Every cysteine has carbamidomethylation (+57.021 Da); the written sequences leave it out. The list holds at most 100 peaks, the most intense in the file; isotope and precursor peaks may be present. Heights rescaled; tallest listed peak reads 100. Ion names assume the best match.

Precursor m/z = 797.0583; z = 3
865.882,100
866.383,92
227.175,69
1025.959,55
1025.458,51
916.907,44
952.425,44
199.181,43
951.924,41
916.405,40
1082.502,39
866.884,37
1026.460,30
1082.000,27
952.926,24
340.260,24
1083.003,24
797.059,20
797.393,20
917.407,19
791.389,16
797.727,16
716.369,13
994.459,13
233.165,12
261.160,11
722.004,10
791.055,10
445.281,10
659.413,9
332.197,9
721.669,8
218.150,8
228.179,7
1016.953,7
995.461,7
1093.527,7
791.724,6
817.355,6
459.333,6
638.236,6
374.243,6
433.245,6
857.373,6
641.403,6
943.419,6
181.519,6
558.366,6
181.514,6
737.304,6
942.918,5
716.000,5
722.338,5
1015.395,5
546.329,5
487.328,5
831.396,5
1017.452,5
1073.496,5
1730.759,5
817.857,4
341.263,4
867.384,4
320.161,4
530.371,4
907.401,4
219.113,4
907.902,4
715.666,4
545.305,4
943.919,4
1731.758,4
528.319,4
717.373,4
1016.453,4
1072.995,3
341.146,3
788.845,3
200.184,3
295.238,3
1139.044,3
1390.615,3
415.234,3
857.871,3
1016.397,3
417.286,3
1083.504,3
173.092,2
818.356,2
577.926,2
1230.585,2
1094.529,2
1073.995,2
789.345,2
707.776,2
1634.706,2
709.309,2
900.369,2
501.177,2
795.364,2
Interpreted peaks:
ion	m/z
int(AT)	173.09
a2	199.18
a2 13C	200.18
y2	218.15
int(FA)	219.11
b2	227.18
b2 13C	228.18
int(LF-CO)	233.17
int(LF)	261.16
int(FAT)	320.16
int(LFA)	332.20
b3	340.26
int(PGGE)	341.15
b3 13C	341.26
y4	374.24
int(LFAT)	433.25
int(LLFA)	445.28
a4	459.33
b4	487.33
int(PGGEC)	501.18
a5	530.37
y6	545.31
b5	558.37
int(PGGECH)	638.24
b6-H2O	641.40
b6	659.41
y8	716.37
y8 13C	717.37
y21³⁺	721.67
y21³⁺ 13C	722.00
y21³⁺ 13C2	722.34
y15²⁺	788.85
y15²⁺ 13C	789.35
p-H2O³⁺	791.06
p-NH3³⁺	791.39
p-NH3³⁺ 13C	791.72
p³⁺	797.06
p³⁺ 13C	797.39
p³⁺ 13C2	797.73
y16²⁺	817.36
y16²⁺ 13C	817.86
y16²⁺ 13C2	818.36
y9	831.40
y17-NH3²⁺	857.37
y17-NH3²⁺ 13C	857.87
y17²⁺	865.88
y17²⁺ 13C	866.38
y17²⁺ 13C2	866.88
y17²⁺ 13C3	867.38
y18-H2O²⁺	907.40
y18-H2O²⁺ 13C	907.90
y18²⁺	916.41
y18²⁺ 13C	916.91
y18²⁺ 13C2	917.41
y19²⁺	951.92
y19²⁺ 13C	952.43
y19²⁺ 13C2	952.93
y10	994.46
y10 13C	995.46
y20-H2O²⁺	1016.45
y20-NH3²⁺	1016.95
y20-NH3²⁺ 13C	1017.45
y20²⁺	1025.46
y20²⁺ 13C	1025.96
y20²⁺ 13C2	1026.46
y21-H2O²⁺	1073.00
y21-H2O²⁺ 13C	1073.50
y21-H2O²⁺ 13C2	1074.00
y21²⁺	1082.00
y21²⁺ 13C	1082.50
y21²⁺ 13C2	1083.00
y21²⁺ 13C3	1083.50
y11	1093.53
y11 13C	1094.53
y12	1230.59
y13	1390.62
y17	1730.76
y17 13C	1731.76
Peptide matches:
  LLLFATPGGECHVYDGNGNGVAK, 99%
Explained intensity: 93% | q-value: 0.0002 | Protein's organism: Chlamydomonas reinhardtii | Precursor neutral mass: 2388.153 Da | Stretches of unproven order: G9-E10, G16-N17, G18-N19, G20-V21, A22-K23

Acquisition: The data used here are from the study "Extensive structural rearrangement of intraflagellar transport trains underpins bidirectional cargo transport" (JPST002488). The analysed material came from Chlamydomonas reinhardtii. Experimental condition: strain: CC-4422 (dhc1b-3, mt+); genotype: dhc1b-3 temperature-sensitive dynein-2 heavy chain mutant; material: cilia; treatment: 34 °C for 10 hours, in situ DSSO cross-linking; medium: Tris-acetate-phosphate (TAP); extract: DSSO cross-linked peptides, size exclusion chromatography fraction; fraction: SEC C4. The protease here was trypsin. Recorded on Orbitrap Eclipse.